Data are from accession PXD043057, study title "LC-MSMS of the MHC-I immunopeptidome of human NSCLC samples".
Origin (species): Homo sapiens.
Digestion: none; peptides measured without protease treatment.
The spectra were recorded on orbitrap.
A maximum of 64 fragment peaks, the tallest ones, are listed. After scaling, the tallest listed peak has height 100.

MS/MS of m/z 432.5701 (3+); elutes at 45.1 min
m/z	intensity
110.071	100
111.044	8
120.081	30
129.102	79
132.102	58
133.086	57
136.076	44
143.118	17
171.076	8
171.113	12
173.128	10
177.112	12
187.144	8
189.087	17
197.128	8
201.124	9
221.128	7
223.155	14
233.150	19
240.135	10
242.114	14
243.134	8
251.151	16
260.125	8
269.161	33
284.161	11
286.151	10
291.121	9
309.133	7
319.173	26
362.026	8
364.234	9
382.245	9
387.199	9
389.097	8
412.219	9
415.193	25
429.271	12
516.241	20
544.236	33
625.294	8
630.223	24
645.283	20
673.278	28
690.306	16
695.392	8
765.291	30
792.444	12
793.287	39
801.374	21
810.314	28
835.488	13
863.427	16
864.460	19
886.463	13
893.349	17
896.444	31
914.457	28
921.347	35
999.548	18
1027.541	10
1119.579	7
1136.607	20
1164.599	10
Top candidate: REEEEKLLHL
P(correct): 0.99
Runners-up: n/a
PTMs: none
Mass error: +0.3 ppm
Source protein: Cell division cycle 5-like protein (CDC5L, Q99459)
Location: 65-74
Organism: Homo sapiens
Identified fragments: y1 132.102 | y2 269.161 | y3 382.245 | b2 286.151 | b3 415.193 | b4 544.236 | b5 673.278 | b6 801.374 | b7 914.457 | b8 1027.541 | b9 1164.599 | y2-18 251.151 | y3-18 364.234 | b7-18 896.444 | a3 387.199 | a4 516.241 | a5 645.283 | a7 886.463 | a8 999.548 | a9 1136.607 | immonium H 110.071